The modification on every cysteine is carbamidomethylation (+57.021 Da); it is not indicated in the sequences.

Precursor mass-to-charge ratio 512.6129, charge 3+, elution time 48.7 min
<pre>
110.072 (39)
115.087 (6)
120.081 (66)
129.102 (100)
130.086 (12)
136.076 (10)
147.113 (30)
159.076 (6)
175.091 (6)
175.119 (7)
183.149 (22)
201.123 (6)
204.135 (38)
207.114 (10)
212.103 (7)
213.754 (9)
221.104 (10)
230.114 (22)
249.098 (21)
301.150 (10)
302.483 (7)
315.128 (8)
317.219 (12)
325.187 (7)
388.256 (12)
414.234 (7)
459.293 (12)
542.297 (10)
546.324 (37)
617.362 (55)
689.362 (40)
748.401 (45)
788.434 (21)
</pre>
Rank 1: VKQADFVMASAALGK (prob. 0.99)
Calculated monoisotopic mass: 1534.8177 Da | Precursor mass error: -0.6 ppm | Bond coverage: 10 of 14 | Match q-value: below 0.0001 | From protein: ABC transporter permease (MLI01_17750, A0A4Y4B8Z2) | Location: 198-212
Fragment annotation:
mz,ion
120.081,immonium F
129.102,y(1)-H2O
130.086,y(1)-NH3
147.113,y(1)
159.076,int(AS)
204.135,y(2)
212.103,int(ASA-H2O)
230.114,int(ASA)
301.150,int(ASAA)
315.128,int(QAD)
317.219,y(3)
388.256,y(4)
459.293,y(5)
542.297,b(5)
546.324,y(6)
617.362,y(7)
689.362,b(6)
748.401,y(8)
788.434,b(7)

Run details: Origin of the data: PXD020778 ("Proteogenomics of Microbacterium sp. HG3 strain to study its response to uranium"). The biological source of the sample is Microbacterium sp. Recorded for this sample: strain: HG3. The digestion used trypsin. Source instrument: Q Exactive HF.